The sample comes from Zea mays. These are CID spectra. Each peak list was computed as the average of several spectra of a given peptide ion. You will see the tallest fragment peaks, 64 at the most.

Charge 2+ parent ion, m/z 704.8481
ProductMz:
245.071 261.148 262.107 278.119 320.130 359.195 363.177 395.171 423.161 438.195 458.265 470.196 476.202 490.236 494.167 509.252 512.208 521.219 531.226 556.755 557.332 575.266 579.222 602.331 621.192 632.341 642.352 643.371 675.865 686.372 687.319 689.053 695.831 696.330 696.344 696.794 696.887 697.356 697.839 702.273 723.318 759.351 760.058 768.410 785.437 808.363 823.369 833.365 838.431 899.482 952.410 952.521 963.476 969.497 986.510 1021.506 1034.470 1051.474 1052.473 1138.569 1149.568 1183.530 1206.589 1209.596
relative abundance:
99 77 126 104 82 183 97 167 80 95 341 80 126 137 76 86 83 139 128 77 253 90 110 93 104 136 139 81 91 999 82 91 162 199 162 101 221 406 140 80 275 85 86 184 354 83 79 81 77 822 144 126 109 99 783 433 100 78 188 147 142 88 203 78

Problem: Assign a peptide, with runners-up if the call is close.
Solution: AMGYSNVEVVSPR
Certainty: 99%

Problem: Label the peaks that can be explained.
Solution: y3 = 359.195, a4 = 395.171, b4 = 423.161, y4 = 458.265, y5 = 557.332, y6 = 686.372, parent-H2O++ = 695.831, parent-NH3++ = 696.330, parent-H2O++ 13C = 696.344, y7-NH3 = 768.410, y7 = 785.437, y8 = 899.482, y9-NH3 = 969.497, y9 = 986.510, y10 = 1149.568, y11 = 1206.589

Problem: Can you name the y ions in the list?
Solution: y3, y4, y5, y6, y7, y8, y9, y10 and y11.

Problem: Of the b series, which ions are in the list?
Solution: b4.